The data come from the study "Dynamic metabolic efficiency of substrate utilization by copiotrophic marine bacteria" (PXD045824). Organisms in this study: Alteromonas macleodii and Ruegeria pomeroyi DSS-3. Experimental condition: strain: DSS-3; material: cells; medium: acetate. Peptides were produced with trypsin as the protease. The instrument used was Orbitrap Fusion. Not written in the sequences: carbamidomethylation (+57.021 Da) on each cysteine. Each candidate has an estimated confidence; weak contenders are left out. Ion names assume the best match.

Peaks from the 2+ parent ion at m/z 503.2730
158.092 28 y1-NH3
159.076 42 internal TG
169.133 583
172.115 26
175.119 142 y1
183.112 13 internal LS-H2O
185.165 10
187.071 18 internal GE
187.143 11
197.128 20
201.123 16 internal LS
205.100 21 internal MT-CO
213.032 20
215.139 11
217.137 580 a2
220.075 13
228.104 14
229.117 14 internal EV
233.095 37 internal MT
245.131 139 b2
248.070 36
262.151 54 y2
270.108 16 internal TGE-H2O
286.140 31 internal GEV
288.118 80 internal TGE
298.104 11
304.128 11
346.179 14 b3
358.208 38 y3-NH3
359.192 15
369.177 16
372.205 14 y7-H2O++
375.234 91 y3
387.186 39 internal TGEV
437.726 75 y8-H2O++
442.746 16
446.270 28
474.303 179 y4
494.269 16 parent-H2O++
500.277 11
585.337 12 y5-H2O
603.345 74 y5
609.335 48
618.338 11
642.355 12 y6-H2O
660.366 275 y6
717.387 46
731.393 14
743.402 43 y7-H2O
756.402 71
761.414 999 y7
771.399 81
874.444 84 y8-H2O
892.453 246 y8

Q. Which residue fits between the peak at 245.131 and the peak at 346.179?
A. Subtraction gives 101.048, which matches the residue mass of threonine (T) (101.048).

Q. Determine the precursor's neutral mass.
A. Subtract 1.00728 from the m/z and multiply the result by 2: 1004.531 Da.

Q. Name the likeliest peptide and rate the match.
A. IMTGEVLSR 99%

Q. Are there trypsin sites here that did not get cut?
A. There are none.

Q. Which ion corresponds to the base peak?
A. Ion y7 is the peak at m/z 761.414: the last 7 residues (TGEVLSR), charge 1+.

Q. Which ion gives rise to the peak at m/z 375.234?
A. It is y3 at m/z 375.234: the last 3 residues (LSR), charge 1+.